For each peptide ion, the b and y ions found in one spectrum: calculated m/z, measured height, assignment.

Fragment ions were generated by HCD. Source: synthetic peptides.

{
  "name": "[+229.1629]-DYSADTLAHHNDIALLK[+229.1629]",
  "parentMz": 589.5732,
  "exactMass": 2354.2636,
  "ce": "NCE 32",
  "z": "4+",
  "mz": [245.184, 301.726, 345.197, 376.276, 485.567, 489.360, 508.260, 523.909, 561.604, 576.851, 585.283, 595.292, 602.296, 602.444, 645.380, 666.330, 670.825, 673.481, 680.899, 727.847, 781.357, 785.360, 786.565, 787.964, 841.902, 845.478, 877.421, 882.404, 933.963, 995.488, 1015.635, 1066.525, 1203.584],
  "height": [6, 3, 2, 81, 3, 89, 2, 100, 11, 2, 13, 5, 4, 38, 2, 5, 8, 29, 2, 6, 14, 77, 1, 1, 24, 1, 59, 7, 11, 3, 1, 6, 4],
  "ann": ["y2(2+)", "y3(2+)", "b1", "y1", "b11(3+)", "y2", "b2", "b12(3+)", "b13(3+)", "y8(2+)", "b14(3+)", "b3", "b9(2+)", "y3", "y9(2+)", "b4", "b10(2+)", "y4", "y10(2+)", "b11(2+)", "b5", "b12(2+)", "y5", "y12(2+)", "b13(2+)", "y13(2+)", "b14(2+)", "b6", "b15(2+)", "b7", "y7", "b8", "b9"]
}

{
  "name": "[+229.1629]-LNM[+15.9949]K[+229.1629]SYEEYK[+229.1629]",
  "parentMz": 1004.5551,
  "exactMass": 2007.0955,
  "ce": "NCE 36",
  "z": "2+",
  "mz": [343.254, 376.276, 457.297, 539.339, 604.333, 668.382, 670.868, 702.892, 735.389, 776.410, 797.424, 833.432, 960.488, 1047.520, 1340.728, 1404.777, 1469.771],
  "height": [60, 100, 45, 93, 6, 54, 6, 26, 7, 6, 31, 13, 54, 66, 6, 20, 10],
  "ann": ["b1", "y1", "b2", "y2", "b3", "y3", "b7(2+)", "y7(2+)", "b8(2+)", "y8(2+)", "y4", "y9(2+)", "y5", "y6", "b7", "y7", "b8"]
}

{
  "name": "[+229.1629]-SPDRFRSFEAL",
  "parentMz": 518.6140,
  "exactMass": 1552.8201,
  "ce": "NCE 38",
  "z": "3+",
  "mz": [132.102, 203.139, 317.202, 343.195, 416.729, 513.280, 529.282, 611.830, 619.320, 676.351, 711.870, 869.452],
  "height": [73, 32, 62, 24, 6, 100, 76, 5, 9, 18, 6, 14],
  "ann": ["y1", "y2", "b1", "b4(2+)", "b5(2+)", "y8(2+)", "b3", "b8(2+)", "y10(2+)", "b9(2+)", "b10(2+)", "y7"]
}

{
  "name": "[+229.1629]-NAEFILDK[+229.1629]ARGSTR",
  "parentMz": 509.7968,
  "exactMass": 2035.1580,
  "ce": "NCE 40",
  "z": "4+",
  "mz": [175.119, 324.183, 335.544, 344.213, 373.886, 411.581, 415.250, 420.220, 449.275, 498.298, 502.812, 539.656, 544.293, 560.325, 564.991, 616.867, 673.409, 691.361, 695.411, 746.943, 804.445, 811.465, 846.983, 1032.556],
  "height": [20, 4, 100, 15, 4, 4, 30, 15, 6, 15, 17, 4, 80, 9, 11, 13, 9, 44, 4, 7, 15, 4, 6, 9],
  "ann": ["y1", "y6(2+)", "y7(3+)", "b1", "y8(3+)", "y9(3+)", "b2", "y4", "y10(3+)", "y11(3+)", "y7(2+)", "b10(3+)", "b3", "y8(2+)", "y13(3+)", "y9(2+)", "y10(2+)", "b4", "b8(2+)", "y11(2+)", "b5", "y12(2+)", "y13(2+)", "b7"]
}